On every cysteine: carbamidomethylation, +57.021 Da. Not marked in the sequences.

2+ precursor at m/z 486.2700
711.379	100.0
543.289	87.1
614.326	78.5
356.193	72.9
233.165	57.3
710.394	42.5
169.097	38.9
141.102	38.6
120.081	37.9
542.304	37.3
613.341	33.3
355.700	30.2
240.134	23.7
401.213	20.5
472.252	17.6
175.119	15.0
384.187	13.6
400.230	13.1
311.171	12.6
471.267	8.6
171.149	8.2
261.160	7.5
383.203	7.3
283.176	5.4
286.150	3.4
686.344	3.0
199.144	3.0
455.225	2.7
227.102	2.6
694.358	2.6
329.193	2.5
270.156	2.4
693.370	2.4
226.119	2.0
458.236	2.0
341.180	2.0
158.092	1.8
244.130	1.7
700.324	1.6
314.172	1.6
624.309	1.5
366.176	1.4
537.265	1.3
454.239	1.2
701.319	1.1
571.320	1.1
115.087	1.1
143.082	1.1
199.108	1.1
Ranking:
* FIPAAAPQ[Deamidated]R | 99%
Modified residues: deamidation on Q8
Precursor mass error: +1.9 ppm
Explained intensity: 76%
From protein: Esterase OVCA2 (OVCA2, Q8WZ82)
Order taken from the database: F1-I2, P7-Q8
Marked peaks:
m/z 175.119: y1
m/z 401.213: y3
m/z 472.252: y4
m/z 543.289: y5
m/z 614.326: y6
m/z 711.379: y7
m/z 356.193: y7(2+)
m/z 261.160: b2
m/z 571.320: b6
m/z 158.092: y1-NH3
m/z 286.150: y2-H2O
m/z 383.203: y3-H2O
m/z 384.187: y3-NH3
m/z 454.239: y4-H2O
m/z 455.225: y4-NH3
m/z 694.358: y7-NH3
m/z 233.165: a2
m/z 115.087: int. AA-CO
m/z 141.102: int. PA-CO
m/z 143.082: int. AA
m/z 169.097: int. PA
m/z 199.108: int. PQ[Deamidated]-CO
m/z 227.102: int. PQ[Deamidated]
m/z 240.134: int. PAA
m/z 311.171: int. PAAA
m/z 537.265: int. PAAAPQ[Deamidated]
m/z 120.081: Imm-F

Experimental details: The sample originates from Homo sapiens. Precursors were fragmented using HCD.